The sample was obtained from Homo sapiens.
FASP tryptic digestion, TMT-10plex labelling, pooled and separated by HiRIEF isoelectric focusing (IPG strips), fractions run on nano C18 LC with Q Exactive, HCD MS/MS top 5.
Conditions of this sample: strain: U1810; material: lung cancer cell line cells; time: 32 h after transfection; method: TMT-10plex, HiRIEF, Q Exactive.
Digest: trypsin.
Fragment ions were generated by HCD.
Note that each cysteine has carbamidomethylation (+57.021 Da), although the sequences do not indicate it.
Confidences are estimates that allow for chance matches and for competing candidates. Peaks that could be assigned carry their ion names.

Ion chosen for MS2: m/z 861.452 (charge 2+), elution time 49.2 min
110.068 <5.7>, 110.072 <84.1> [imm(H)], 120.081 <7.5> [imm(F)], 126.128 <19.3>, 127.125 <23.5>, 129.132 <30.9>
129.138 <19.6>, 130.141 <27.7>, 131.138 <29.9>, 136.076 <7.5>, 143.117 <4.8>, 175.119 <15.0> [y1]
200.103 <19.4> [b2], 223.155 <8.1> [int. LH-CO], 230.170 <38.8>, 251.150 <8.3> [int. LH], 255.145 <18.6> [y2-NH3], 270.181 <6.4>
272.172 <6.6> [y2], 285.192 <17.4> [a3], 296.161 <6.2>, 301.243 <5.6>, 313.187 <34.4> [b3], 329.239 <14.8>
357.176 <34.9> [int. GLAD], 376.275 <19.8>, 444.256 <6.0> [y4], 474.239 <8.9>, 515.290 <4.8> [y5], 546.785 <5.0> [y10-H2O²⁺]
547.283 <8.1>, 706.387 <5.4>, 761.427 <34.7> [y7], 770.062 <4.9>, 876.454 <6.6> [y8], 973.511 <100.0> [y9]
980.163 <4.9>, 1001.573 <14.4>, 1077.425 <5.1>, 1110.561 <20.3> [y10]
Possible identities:
- (+43.01)-VGLADLHPDVFATAPR	0.99
Modifications: carbamylation on the N-terminus
Elemental formula: C77H120N22O23
Matched intensity: 58%
Backbone bonds with an ion: 10 of 15